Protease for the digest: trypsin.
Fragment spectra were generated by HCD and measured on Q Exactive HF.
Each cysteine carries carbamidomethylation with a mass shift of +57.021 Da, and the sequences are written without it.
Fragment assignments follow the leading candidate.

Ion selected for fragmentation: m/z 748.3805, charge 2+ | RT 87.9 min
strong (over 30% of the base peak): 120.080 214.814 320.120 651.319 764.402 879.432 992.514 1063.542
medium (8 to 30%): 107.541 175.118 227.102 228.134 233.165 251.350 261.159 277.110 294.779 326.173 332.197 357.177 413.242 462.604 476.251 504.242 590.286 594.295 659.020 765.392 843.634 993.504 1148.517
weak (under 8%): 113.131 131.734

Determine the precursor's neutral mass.
The value is 1494.746 Da, the product of (m/z − 1.00728) and 2.

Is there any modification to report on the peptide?
None to report.

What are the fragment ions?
{"175.118": "y1", "594.295": "y5", "651.319": "y6", "764.402": "y7", "879.432": "y8", "992.514": "y9", "1063.542": "y10", "320.120": "b3", "504.242": "b5", "476.251": "a5", "228.134": "int. LGG", "233.165": "int. FL-CO", "261.159": "int. FL", "332.197": "int. FLA", "120.080": "imm(F)"}

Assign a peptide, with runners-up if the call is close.
GDFLALDLGGTNFR
Chance of being right: 99%
Alternatives: none found

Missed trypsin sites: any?
No, none.

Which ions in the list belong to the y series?
y1, y5, y6, y7, y8, y9 and y10.

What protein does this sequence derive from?
Hexokinase-1 (HK1, P27595, Bos taurus), residues 526 to 539; the same sequence is also encoded elsewhere (other genes: 5).